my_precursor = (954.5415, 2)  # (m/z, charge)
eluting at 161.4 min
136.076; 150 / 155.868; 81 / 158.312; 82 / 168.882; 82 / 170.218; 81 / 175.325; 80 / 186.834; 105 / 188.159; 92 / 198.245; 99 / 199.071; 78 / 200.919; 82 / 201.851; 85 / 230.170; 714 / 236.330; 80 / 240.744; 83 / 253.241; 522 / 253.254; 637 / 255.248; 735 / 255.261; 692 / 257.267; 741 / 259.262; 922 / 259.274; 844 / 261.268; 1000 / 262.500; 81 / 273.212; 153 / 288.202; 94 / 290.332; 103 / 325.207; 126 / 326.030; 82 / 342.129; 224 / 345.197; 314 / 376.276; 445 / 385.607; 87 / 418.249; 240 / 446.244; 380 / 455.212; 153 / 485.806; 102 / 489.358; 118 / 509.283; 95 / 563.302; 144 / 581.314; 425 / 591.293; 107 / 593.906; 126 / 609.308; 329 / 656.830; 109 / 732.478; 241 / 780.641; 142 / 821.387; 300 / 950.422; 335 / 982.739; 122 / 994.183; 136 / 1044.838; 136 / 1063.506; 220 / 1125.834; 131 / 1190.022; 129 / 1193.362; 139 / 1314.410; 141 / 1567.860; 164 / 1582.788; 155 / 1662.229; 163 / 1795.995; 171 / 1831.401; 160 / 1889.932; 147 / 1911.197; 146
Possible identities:
#1 [+229.1629]-DTYPDELLATALK[+229.1629] (99%)
Calculated monoisotopic mass: 1907.0657 Da
Matched intensity: 31%
Observed mass: 1907.068 Da
Assigned peaks:
136.08: Imm-Y
230.17: whole tag
342.13: int(PDE)
345.20: b(1)
376.28: y(1)
418.25: a(2)
446.24: b(2)
455.21: int(PDEL)
489.36: y(2)
581.31: a(3)
591.29: b(3)-H2O
609.31: b(3)
732.48: y(5)
821.39: b(5)
950.42: b(6)
1063.51: b(7)

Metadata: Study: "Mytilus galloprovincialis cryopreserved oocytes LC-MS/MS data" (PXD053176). Taxonomy: Mytilus galloprovincialis. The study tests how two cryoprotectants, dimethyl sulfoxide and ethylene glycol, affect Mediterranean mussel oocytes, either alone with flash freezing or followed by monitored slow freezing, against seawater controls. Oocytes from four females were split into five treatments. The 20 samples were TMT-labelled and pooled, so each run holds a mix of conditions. Sample details: material: oocytes; multiplexed conditions: seawater control, DMSO 1.5 M, ethylene glycol 1.5 M, each cryoprotectant with flash freezing or monitored slow freezing; fraction: 4. The digesting enzyme was trypsin. MS used: LTQ Orbitrap Elite.